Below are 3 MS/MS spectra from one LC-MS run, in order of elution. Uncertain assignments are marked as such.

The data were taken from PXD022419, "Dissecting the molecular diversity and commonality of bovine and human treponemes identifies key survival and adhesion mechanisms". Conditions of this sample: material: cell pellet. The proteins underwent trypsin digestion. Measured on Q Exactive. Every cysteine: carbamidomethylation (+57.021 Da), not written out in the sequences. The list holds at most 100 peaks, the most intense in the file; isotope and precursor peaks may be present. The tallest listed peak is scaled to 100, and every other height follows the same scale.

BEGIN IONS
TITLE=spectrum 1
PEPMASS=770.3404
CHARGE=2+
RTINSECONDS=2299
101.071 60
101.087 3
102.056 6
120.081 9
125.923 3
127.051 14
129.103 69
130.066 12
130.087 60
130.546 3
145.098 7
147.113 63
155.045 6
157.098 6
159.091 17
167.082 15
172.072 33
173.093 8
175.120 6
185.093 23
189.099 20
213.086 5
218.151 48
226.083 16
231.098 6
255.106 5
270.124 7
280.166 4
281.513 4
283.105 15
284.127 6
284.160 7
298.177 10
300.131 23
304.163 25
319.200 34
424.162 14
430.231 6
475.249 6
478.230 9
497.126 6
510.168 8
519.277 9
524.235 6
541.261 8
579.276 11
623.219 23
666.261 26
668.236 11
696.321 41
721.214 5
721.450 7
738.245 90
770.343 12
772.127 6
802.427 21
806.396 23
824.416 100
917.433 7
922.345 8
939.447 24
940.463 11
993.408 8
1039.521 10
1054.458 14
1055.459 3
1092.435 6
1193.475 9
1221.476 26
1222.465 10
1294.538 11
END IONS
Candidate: GNQWDDPSVAETAK, carrying a sodium ion in place of a proton (+21.982 Da) at an undetermined site, fairly high
Protein match: ABC transporter, solute-binding protein (FUT82_03720, A0A0B7H298)
Observed mass: 1538.666 Da
Peak labels: [(738.245, "b6+"), (129.103, "y1-H2O+"), (147.113, "y1+"), (101.071, "immonium Q"), (130.087, "y1-NH3+"), (218.151, "y2+"), (319.200, "y3+"), (172.072, "b2+"), (1221.476, "b11+"), (939.447, "y9+"), (185.093, "internal PS"), (300.131, "b3+"), (802.427, "y8+"), (159.091, "immonium W"), (283.105, "b3-NH3+"), (167.082, "internal PS-H2O"), (1054.458, "y10+"), (770.343, "p++"), (519.277, "y5+"), (922.345, "b8+"), (173.093, "internal TA"), (284.160, "internal PSV"), (145.098, "internal TA-CO"), (231.098, "internal ET"), (1092.435, "b10+"), (155.045, "b2-NH3+"), (102.056, "immonium E"), (430.231, "y4-H2O+"), (157.098, "internal PS-CO"), (721.214, "b6-NH3+"), (213.086, "internal ET-H2O"), (1055.459, "y10+ 13C")]

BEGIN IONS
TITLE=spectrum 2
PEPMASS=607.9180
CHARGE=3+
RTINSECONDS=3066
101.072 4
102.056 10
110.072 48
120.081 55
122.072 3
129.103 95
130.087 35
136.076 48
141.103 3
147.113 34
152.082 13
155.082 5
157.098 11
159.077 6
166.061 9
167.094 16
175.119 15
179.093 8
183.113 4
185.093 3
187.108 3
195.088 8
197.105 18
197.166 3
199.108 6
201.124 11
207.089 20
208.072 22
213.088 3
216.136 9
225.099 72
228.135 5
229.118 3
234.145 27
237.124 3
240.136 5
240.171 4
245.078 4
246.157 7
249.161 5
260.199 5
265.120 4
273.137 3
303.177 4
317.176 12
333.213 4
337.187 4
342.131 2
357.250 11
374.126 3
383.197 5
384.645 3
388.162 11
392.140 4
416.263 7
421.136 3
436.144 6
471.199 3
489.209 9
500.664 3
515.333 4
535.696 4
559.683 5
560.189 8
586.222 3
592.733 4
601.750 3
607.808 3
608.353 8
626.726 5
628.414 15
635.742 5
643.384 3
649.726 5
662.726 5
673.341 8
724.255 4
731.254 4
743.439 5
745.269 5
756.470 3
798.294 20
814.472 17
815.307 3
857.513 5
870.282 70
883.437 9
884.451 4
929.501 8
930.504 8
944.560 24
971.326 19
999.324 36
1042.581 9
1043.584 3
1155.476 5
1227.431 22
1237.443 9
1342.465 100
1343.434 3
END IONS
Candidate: SHYTMPDEVEDFVSK and a calcium ion in place of two protons (+37.947 Da), position not fixed by the fragments, fairly high
Protein match: Class II fructose-1,6-bisphosphate aldolase (fba, A0A0B7GVL6)
Observed mass: 1820.732 Da
Peak labels: [(1342.465, "b11+"), (129.103, "y1-H2O+"), (225.099, "b2+"), (870.282, "b7+"), (120.081, "immonium F"), (110.072, "immonium H"), (136.076, "immonium Y"), (999.324, "b8+"), (130.087, "y1-NH3+"), (147.113, "y1+"), (234.145, "y2+"), (1227.431, "b10+"), (207.089, "b2-H2O+"), (971.326, "a8+"), (197.105, "a2+"), (388.162, "b3+"), (201.124, "internal EV-CO"), (102.056, "immonium E"), (489.209, "b4+"), (216.136, "y2-H2O+"), (745.269, "b12++"), (662.726, "b11-H2O++"), (245.078, "internal ED"), (265.120, "internal YT"), (333.213, "y3+"), (237.124, "internal YT-CO"), (601.750, "y10++"), (187.108, "internal VS"), (229.118, "internal EV"), (471.199, "b4-H2O+")]

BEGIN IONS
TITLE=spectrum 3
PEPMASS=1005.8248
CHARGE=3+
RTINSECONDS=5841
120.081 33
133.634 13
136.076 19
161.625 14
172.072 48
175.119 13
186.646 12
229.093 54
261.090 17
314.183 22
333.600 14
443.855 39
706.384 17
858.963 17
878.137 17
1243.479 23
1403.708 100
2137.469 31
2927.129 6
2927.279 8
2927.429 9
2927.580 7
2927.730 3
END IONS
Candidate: NGGIMEIEAYFADTVPDIEKDLEAFAR selected as M+1, low
Observed mass: 3014.453 Da (M+1 peak)
Peak labels: [(1403.708, "y12+"), (229.093, "b3+"), (172.072, "b2+"), (120.081, "immonium F"), (136.076, "immonium Y"), (706.384, "y6+"), (261.090, "internal ME"), (175.119, "y1+")]